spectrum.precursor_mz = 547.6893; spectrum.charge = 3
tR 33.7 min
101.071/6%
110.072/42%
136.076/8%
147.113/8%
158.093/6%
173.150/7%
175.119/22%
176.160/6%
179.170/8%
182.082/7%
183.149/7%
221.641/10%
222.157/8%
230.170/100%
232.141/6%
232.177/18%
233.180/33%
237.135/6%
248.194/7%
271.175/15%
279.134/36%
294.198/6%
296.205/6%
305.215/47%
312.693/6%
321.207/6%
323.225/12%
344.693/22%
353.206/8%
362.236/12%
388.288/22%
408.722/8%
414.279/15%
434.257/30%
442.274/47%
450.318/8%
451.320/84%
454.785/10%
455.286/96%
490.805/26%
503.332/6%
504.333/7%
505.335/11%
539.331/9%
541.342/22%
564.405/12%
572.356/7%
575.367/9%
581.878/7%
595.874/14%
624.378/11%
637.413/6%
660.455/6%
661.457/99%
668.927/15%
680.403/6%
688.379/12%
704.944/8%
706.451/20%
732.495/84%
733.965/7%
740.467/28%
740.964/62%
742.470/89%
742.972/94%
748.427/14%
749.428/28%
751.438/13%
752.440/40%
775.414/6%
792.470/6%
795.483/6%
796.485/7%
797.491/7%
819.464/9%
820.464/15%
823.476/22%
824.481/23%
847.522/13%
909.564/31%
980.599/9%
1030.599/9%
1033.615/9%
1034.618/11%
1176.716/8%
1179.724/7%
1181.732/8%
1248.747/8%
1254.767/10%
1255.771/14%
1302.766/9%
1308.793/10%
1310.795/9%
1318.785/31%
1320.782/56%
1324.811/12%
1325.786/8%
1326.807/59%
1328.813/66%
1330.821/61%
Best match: (tmtpro)-GK(tmtpro)DAPIK(tmtpro)
Probability correct: 99%
Not ruled out: nothing close
Molecular formula: C56[13C]21H132N12[15N]6O19
Monoisotopic mass: 1640.0443 Da
Precursor error: +1.1 ppm
Intensity explained: 25%
Backbone bonds with an ion: 6 of 6
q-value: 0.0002
Protein: Aprataxin (APTX, Q7Z2E3)
Protein positions: 168-174
Fragment assignments:
y3: 661.457
b3^2: 455.286
y1: 451.320
y4: 732.495
cleaved tag: 305.215
b3: 909.564
b4^2: 490.805
b6^2: 595.874
y5: 847.522
y2: 564.405
b1: 362.236
b4: 980.599
b5^2: 539.331

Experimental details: Experimental condition: organism: Homo sapiens; influenza A virus; strain: A549; material: cells; fraction: F14. The proteins had been digested by trypsin. These are HCD spectra.